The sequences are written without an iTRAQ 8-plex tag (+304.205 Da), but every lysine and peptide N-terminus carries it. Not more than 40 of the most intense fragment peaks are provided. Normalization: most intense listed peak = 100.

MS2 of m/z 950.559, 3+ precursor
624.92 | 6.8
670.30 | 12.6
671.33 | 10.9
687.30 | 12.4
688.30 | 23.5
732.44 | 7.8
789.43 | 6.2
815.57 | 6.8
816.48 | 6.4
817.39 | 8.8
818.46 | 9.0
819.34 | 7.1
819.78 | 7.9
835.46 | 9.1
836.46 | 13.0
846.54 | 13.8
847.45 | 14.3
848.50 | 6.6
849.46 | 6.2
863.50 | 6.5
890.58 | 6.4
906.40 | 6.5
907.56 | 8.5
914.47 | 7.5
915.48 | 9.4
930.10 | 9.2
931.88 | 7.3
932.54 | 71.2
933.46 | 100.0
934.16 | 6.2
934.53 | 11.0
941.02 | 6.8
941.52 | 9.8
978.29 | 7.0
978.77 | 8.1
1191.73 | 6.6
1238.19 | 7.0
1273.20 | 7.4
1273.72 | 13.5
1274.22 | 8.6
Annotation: {"1191.73": "y8", "624.92": "y9 2+", "815.57": "b6-H2O"}
Matches:
  ASAISVTVLNVIEGPVFRPGSK (possible, 60%)
  other (possible, 40%)

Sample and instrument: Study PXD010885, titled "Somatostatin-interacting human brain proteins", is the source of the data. The sample is from Homo sapiens. Sample conditions: material: brain frontal lobe extract; clinical group: non-dementia postmortem; extract: streptavidin affinity capture eluate with biotinylated somatostatin peptide baits; mixed baits: SST28, SST14, SST14Δ7–10 control. The proteins were cleaved with trypsin. Note that the data were acquired on Orbitrap Fusion ETD with CID fragmentation. Fragment masses are of low resolution, good to about 0.5 m/z.